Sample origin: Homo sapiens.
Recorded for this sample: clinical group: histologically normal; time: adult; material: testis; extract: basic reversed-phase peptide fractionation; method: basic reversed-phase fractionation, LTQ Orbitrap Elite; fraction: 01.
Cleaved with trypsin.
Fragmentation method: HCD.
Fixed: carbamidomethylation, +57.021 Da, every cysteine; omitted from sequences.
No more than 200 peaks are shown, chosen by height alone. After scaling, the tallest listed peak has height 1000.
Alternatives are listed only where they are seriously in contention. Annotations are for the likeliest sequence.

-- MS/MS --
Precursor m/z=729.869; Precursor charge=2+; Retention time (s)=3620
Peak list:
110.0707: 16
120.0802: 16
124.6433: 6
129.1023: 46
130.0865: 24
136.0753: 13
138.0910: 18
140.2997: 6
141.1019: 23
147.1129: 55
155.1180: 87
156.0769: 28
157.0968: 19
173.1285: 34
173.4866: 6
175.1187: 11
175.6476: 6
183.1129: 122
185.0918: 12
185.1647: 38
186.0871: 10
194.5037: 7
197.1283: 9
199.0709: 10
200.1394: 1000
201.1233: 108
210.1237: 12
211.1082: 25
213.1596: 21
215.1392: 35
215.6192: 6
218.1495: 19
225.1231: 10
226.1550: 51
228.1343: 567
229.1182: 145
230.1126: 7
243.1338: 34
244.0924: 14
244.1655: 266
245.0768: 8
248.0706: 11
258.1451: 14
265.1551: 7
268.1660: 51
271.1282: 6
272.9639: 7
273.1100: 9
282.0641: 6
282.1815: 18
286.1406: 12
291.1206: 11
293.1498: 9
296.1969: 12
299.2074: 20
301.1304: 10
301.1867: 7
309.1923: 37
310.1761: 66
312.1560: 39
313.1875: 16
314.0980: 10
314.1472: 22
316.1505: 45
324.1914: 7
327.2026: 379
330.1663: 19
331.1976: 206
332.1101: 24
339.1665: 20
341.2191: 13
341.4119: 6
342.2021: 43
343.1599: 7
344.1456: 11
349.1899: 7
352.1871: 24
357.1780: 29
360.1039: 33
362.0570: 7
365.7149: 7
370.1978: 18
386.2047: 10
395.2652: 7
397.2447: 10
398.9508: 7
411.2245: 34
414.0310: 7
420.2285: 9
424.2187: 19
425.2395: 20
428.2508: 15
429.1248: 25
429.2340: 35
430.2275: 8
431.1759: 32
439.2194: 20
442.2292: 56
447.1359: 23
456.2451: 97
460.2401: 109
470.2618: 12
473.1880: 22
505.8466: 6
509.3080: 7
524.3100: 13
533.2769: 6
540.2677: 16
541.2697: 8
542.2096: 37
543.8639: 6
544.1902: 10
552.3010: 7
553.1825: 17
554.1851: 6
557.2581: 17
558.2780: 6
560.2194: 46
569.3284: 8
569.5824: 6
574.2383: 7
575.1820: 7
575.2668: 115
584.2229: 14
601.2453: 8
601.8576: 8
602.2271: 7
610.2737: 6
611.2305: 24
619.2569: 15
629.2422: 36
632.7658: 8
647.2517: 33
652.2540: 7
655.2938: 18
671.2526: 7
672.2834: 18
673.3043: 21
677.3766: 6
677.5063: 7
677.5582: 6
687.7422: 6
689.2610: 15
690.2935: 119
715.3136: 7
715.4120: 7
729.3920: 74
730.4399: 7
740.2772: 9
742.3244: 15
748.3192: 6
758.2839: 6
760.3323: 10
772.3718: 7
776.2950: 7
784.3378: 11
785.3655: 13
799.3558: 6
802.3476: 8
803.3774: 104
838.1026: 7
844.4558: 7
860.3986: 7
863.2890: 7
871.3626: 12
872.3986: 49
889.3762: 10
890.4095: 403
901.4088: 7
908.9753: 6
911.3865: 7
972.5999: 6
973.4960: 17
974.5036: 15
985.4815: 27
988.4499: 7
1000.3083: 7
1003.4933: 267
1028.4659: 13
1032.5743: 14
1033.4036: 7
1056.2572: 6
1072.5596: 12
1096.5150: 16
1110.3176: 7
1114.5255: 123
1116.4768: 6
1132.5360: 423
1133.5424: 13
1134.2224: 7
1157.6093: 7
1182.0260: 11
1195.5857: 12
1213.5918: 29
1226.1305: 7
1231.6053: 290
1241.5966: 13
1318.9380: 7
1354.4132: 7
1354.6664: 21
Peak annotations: 147.1129 y1, 244.1655 y2, 331.1976 y3, 460.2401 y4, 575.2668 y5, 690.2935 y6, 803.3774 y7, 890.4095 y8, 1003.4933 y9, 1132.5360 y10, 1231.6053 y11, 228.1343 b2, 327.2026 b3, 456.2451 b4, 569.3284 b5, 129.1023 y1-H2O, 130.0865 y1-NH3, 226.1550 y2-H2O, 313.1875 y3-H2O, 442.2292 y4-H2O, 557.2581 y5-H2O, 672.2834 y6-H2O, 785.3655 y7-H2O, 872.3986 y8-H2O, 985.4815 y9-H2O, 1114.5255 y10-H2O, 1213.5918 y11-H2O, 210.1237 b2-H2O, 211.1082 b2-NH3, 309.1923 b3-H2O, 310.1761 b3-NH3, 439.2194 b4-NH3, 552.3010 b5-NH3, 200.1394 a2, 299.2074 a3, 428.2508 a4, 157.0968 internal SP-CO, 173.1285 internal IS-CO, 183.1129 internal IS-H2O, 185.0918 internal SP, 185.1647 internal LV-CO, 201.1233 internal IS, 213.1596 internal LV, 215.1392 internal EI-CO, 225.1231 internal EI-H2O, 229.1182 internal VE, 243.1338 internal EI, 245.0768 internal DE, 312.1560 internal EIS-H2O, 314.0980 internal DES-H2O, 316.1505 internal SLD, 324.1914 internal LVE-H2O, 330.1663 internal EIS, 332.1101 internal DES, 342.2021 internal LVE, 344.1456 internal LDD, 360.1039 internal DDE, 429.2340 internal VEIS, 431.1759 internal SLDD, 447.1359 internal DDES, 473.1880 internal LDDE, 1133.5424 y10 iso1
Assignment: NLVEISLDDESPK 99%
Modifications: none; Elemental formula: C62H103N15O25; Intensity explained: 77%; Cleavages seen: 11 of 12; From protein: Acrosomal protein KIAA1210 (KIAA1210, Q9ULL0); Precursor neutral mass: 1457.723 Da